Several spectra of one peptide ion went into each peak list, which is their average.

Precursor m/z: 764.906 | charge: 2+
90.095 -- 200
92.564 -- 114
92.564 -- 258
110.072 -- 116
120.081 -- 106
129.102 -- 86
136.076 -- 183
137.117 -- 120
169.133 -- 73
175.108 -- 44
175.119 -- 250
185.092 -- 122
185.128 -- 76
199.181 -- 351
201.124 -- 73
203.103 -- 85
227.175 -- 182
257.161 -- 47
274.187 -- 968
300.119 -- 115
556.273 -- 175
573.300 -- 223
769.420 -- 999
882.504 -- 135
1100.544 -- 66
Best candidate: LLTTCN[Deamidated]IPVPSDVR - secure
Modifications: deamidation on N6; Theoretical neutral mass: 1527.7967 Da; Intensity explained: 73%; Backbone bonds with an ion: 7 of 13; Protein: Phosphoglycerate kinase (pgk, P0A799); Protein positions: 245-258; Protein's organism: Escherichia coli
Labelled peaks:
ion	m/z
y7	769.420
y2	274.187
a2	199.181
y1	175.119
y5	573.300
b2	227.175
y5-NH3	556.273
y8	882.504
int(PS)	185.092
int(PSD)	300.119
int(TT)	203.103
y10	1100.544
y2-NH3	257.161
int(TT-CO)	175.108

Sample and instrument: This one is from Escherichia coli. Which fragmentation method? HCD.